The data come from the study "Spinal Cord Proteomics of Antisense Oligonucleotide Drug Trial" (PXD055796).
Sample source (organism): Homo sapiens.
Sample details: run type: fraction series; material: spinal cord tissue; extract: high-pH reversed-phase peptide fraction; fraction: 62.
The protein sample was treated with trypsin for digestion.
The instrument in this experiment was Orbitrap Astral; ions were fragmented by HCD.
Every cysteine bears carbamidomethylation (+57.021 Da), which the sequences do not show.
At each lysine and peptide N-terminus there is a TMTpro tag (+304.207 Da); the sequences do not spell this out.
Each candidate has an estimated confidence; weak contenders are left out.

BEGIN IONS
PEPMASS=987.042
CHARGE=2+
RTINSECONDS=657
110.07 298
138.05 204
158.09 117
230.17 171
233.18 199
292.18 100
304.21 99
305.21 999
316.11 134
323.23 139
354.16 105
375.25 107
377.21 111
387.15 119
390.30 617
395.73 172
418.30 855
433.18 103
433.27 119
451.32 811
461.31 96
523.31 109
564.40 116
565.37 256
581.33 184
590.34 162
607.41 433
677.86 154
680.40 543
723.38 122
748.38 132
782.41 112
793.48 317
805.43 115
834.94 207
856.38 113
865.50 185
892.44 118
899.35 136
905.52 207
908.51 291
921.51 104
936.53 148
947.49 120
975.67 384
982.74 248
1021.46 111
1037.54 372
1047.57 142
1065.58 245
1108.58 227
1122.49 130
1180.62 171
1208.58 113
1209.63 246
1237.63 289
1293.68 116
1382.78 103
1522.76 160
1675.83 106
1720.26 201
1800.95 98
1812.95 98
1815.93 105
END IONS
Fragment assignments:
y1 +K 451.32
y3 +GV 607.41
y5 +EE 865.50
y6 +A 936.53
y7 +E 1065.58
y8 +D 1180.62
y9 +I 1293.68
b1 +I 418.30
b2 +F 565.37
b3 +D 680.40
b4 +I 793.48
b5 +D 908.51
b6 +E 1037.54
b7 +A 1108.58
b8 +E 1237.63
b11 +EGV 1522.76
y7-H2O 1047.57
a1 390.30
a8 1209.63
int. DEA 316.11
whole tag 305.21
Assignment: IFDIDEAEEGVK, probability 99%
Modifications: only the fixed ones | Chemical formula: C76[13C]14H143N15[15N]4O29 | Calculated mass: 1972.0650 Da | Intensity explained: 55% | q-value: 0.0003 | Neutral mass: 1972.069 Da | Order not fixed by the main ion series: G10-V11